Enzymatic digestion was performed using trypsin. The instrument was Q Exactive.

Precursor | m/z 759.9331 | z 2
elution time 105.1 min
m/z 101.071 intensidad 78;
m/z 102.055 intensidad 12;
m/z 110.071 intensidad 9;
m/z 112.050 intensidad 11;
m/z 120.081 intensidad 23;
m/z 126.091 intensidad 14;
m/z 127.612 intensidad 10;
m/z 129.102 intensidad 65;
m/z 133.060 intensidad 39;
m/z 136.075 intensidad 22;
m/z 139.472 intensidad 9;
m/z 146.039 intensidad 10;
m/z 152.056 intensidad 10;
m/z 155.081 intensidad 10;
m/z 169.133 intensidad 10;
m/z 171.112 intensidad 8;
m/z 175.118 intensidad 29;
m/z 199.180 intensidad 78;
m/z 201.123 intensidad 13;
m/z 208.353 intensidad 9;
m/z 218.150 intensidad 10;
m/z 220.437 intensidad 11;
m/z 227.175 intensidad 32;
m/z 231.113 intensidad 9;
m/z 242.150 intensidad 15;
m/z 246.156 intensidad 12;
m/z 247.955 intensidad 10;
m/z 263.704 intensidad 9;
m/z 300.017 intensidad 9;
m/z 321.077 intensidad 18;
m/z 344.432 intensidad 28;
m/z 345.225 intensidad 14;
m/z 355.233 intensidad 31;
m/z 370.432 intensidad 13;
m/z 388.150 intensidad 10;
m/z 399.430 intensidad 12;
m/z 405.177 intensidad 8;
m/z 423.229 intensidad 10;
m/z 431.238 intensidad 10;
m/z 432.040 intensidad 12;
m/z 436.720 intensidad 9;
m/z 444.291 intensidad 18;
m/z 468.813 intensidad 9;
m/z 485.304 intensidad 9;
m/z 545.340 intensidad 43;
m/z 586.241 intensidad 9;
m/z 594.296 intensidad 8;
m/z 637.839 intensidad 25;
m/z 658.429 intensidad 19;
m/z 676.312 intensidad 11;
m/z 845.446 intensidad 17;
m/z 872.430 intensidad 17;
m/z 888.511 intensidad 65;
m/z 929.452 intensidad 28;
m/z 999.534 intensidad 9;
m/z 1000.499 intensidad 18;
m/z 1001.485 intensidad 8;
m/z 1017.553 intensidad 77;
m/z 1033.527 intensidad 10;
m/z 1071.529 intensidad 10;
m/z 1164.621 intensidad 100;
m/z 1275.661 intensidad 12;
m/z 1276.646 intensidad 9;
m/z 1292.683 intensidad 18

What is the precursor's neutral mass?
With 1.00728 as the proton mass, (m/z − 1.00728) × 2 = 1517.852 Da.

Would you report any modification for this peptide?
No reportable modification.

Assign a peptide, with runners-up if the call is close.
LLQFEETLTVVAR 99%

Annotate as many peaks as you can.
175.118 y1, 246.156 y2, 345.225 y3, 444.291 y4, 545.340 y5, 658.429 y6, 888.511 y8, 1017.553 y9, 1164.621 y10, 1292.683 y11, 227.175 b2, 355.233 b3, 999.534 y9-H2O, 1275.661 y11-NH3, 637.839 y11-H2O²⁺, 199.180 a2, 171.112 internal-VA, 201.123 internal-TV, 242.150 internal-LQ, 405.177 internal-QFE, 101.071 imm(Q), 102.055 imm(E), 120.081 imm(F)

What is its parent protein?
Arginine--tRNA ligase (argS, Q8XCH2, Escherichia coli), residues 500 to 512.

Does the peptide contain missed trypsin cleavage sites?
Zero missed sites.

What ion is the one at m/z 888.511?
The peak at m/z 888.511 is assigned to y8, which represents the last 8 residues (ETLTVVAR), charge 1+.